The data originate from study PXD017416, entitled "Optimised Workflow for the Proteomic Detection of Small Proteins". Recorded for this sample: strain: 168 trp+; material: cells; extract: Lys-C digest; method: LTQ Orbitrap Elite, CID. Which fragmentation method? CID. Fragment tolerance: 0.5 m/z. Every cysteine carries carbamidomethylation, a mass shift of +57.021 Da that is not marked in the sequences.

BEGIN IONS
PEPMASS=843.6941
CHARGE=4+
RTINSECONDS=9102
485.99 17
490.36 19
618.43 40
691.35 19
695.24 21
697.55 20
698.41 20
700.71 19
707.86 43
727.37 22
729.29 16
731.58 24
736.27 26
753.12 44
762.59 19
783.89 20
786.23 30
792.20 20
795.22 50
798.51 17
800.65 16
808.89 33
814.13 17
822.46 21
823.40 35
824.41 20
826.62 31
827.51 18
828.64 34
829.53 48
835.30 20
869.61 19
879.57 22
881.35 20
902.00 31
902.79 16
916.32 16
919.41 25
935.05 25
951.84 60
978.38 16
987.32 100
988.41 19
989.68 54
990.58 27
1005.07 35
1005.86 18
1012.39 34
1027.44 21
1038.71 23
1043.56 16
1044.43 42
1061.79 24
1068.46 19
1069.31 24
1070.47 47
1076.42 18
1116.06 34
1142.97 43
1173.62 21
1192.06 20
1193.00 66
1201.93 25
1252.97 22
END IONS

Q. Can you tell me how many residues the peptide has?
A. 31 residues long.

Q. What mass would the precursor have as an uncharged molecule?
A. 3370.747 Da, found by subtracting 1.00728 from the m/z and multiplying the difference by 4.

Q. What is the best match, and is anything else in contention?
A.
- SLRQIVTATGDGSIAAQSVQHYVEELQETLK	very strong

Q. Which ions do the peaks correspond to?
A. b9^2+ at 485.99, y4 at 490.36, y5 at 618.43, y11^2+ at 695.24, b6 at 697.55, b14^2+ at 700.71, b21^3+ at 707.86, y6 at 731.58, b15^2+ at 736.27, b23^3+ at 795.22, b7 at 798.51, b8 at 869.61, y15^2+ at 916.32, y16^2+ at 951.84, y17^2+ at 987.32, y8 at 989.68, y8 iso1 at 990.58, y18^2+ at 1043.56, y20^2+ at 1116.06, b22^2+ at 1142.97, y22^2+ at 1201.93